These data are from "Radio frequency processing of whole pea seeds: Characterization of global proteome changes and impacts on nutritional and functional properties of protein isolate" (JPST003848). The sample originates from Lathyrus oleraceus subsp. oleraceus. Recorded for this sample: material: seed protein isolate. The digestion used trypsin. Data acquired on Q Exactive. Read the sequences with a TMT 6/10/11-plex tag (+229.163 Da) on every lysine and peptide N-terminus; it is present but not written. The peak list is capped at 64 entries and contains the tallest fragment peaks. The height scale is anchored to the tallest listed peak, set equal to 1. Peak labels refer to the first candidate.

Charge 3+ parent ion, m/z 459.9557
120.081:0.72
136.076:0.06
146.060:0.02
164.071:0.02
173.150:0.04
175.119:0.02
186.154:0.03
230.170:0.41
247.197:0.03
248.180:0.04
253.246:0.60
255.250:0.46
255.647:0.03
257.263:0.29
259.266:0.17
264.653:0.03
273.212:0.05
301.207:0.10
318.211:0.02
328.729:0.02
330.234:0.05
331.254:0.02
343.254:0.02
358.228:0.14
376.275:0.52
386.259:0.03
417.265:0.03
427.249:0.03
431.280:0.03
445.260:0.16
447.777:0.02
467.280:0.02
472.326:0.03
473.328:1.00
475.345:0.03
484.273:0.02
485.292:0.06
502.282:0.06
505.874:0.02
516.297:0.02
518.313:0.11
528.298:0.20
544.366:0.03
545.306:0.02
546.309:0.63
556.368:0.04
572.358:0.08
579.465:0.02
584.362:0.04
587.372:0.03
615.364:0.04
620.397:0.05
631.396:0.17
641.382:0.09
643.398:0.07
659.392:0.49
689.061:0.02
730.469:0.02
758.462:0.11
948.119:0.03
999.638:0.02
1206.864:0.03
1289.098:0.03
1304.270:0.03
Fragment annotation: y2 473.328 | imm F 120.081 | b3 546.309 | y1 376.275 | b4 659.392 | cleaved tag 230.170 | b3-H2O 528.298 | a4 631.396 | b2 445.260 | b1 358.228 | b5 758.462 | a3 518.313 | b4-H2O 641.382 | a1 330.234 | y3 620.397 | b2-H2O 427.249 | a2 417.265 | a5 730.469
Best candidate: QSTLVFPK (confidence 0.99)
Mods: only the fixed ones; Formula: C59[13C]8H110N12[15N]2O16; Calculated mass: 1376.8433 Da; Precursor mass error: +1.4 ppm; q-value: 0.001